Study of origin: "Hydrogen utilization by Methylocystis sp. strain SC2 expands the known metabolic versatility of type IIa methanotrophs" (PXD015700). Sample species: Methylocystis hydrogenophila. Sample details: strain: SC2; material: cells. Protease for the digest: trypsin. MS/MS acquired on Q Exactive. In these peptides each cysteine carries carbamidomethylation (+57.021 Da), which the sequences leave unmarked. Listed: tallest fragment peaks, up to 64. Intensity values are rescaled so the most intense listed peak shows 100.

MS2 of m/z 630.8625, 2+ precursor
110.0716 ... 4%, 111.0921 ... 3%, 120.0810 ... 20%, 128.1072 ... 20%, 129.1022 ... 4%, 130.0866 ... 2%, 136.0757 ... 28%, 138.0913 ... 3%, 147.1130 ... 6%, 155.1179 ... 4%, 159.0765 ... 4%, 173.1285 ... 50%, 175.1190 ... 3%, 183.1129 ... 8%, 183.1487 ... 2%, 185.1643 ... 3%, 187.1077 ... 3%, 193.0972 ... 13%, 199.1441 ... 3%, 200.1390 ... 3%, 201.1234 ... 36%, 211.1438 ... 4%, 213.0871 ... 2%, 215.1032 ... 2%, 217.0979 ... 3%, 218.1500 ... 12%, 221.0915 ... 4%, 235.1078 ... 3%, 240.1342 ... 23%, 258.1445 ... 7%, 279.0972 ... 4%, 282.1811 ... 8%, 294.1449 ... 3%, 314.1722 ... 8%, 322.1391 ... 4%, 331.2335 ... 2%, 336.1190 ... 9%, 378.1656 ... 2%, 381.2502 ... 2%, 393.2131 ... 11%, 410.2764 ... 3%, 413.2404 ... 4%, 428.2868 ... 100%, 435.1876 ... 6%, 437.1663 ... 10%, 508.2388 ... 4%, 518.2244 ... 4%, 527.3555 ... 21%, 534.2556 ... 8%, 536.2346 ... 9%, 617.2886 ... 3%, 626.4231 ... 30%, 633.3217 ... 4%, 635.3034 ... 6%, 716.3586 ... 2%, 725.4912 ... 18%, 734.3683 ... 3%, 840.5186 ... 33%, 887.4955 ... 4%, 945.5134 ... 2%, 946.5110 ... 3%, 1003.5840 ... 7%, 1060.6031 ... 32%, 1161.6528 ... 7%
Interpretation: VTGYDVVVPLAK [0.99]
Formula: C59H97N13O17 | Calculated mass: 1259.7125 Da | Matched intensity: 84% | Backbone bonds with an ion: 11 of 11 | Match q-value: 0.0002
Matched peaks:
* 147.1130 = y1
* 218.1500 = y2
* 331.2335 = y3
* 428.2868 = y4
* 527.3555 = y5
* 626.4231 = y6
* 725.4912 = y7
* 840.5186 = y8
* 1003.5840 = y9
* 1060.6031 = y10
* 1161.6528 = y11
* 201.1234 = b2
* 258.1445 = b3
* 536.2346 = b5
* 635.3034 = b6
* 734.3683 = b7
* 129.1022 = y1-H2O
* 130.0866 = y1-NH3
* 200.1390 = y2-H2O
* 410.2764 = y4-H2O
* 183.1129 = b2-H2O
* 240.1342 = b3-H2O
* 518.2244 = b5-H2O
* 617.2886 = b6-H2O
* 716.3586 = b7-H2O
* 173.1285 = a2
* 508.2388 = a5
* 159.0765 = TG internal
* 183.1487 = PL-CO internal
* 187.1077 = DV-CO internal
* 193.0972 = GY-CO internal
* 199.1441 = VV internal
* 211.1438 = PL internal
* 215.1032 = DV internal
* 221.0915 = GY internal
* 279.0972 = YD internal
* 282.1811 = PLA internal
* 314.1722 = DVV internal
* 322.1391 = TGY internal
* 336.1190 = GYD internal
* 378.1656 = YDV internal
* 381.2502 = VPLA internal
* 413.2404 = DVVV internal
* 435.1876 = GYDV internal
* 437.1663 = TGYD internal
* 136.0757 = imm Y